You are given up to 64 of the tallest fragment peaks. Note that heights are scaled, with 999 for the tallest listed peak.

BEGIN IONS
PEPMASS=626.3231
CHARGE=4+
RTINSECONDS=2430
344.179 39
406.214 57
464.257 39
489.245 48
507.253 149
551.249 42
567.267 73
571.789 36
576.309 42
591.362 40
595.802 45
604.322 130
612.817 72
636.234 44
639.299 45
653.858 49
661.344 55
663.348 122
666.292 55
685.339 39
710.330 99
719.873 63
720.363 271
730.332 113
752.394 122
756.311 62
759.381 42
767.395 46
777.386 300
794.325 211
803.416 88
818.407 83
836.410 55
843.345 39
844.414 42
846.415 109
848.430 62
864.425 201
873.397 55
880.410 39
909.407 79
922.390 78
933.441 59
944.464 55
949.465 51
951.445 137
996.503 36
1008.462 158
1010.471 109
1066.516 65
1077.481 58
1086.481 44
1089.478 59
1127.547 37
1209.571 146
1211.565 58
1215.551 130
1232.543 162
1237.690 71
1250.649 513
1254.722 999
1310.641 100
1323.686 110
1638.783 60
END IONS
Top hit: KTPVKEPNSENVDISSGGGVTGW(ox)K
Confidence in the match: 0.40
Alternatives: something unlisted [0.60]
Identified fragments: 406.214 y3, 489.245 y4-H2O, 507.253 y4, 612.817 b11(2+), 663.348 y6, 719.873 b13(2+), 720.363 y7, 759.381 y8-H2O, 767.395 b14-H2O(2+), 777.386 y8, 846.415 y9-H2O, 864.425 y9, 933.441 y10-H2O, 951.445 y10, 1323.686 b12

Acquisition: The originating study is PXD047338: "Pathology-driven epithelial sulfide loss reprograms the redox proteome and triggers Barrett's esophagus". The origin of the sample is Homo sapiens. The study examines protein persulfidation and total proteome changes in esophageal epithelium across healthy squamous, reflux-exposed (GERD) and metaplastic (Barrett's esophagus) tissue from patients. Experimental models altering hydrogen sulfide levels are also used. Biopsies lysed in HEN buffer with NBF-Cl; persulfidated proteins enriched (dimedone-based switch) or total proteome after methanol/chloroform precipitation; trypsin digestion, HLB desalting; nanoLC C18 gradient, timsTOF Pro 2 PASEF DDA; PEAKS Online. Protease used: trypsin. Data acquired on timsTOF Pro 2.